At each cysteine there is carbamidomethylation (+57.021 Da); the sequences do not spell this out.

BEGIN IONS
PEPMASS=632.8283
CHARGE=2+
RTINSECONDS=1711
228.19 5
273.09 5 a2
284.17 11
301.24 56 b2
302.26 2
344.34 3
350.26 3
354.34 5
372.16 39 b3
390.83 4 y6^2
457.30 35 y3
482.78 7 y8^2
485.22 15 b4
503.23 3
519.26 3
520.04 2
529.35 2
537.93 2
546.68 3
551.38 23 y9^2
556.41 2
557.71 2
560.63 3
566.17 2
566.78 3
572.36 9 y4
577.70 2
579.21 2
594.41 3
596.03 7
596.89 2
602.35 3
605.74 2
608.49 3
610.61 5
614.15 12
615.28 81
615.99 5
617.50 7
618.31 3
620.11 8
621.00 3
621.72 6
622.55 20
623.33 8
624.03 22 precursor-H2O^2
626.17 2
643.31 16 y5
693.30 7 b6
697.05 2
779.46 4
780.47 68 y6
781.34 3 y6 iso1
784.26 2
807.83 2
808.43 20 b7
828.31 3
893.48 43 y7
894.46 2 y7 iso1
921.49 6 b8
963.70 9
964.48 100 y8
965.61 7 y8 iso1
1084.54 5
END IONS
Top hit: YHAIHADIYR[Label:13C(6)], probability 99%
Modified residues: a heavy SILAC label on R10
Elemental formula: C52[13C]6H83N17O15
Error: -2.8 ppm
Share of listed intensity explained: 64%
Cleavages seen: 8 of 9
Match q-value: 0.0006
Species: Mus musculus
Observed mass: 1263.642 Da
Order not fixed by the main ion series: Y9-R10

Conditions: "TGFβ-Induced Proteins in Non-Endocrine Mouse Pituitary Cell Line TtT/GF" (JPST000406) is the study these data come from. The material is from Mus musculus. Sample conditions: strain: TtT/GF; material: cultured cells; silac mix: vehicle (light) and TGFβ (heavy); fraction: fraction 15. Digestion was done with trypsin. Instrument: LTQ Orbitrap. The fragment scans are low resolution (about ±0.5 m/z).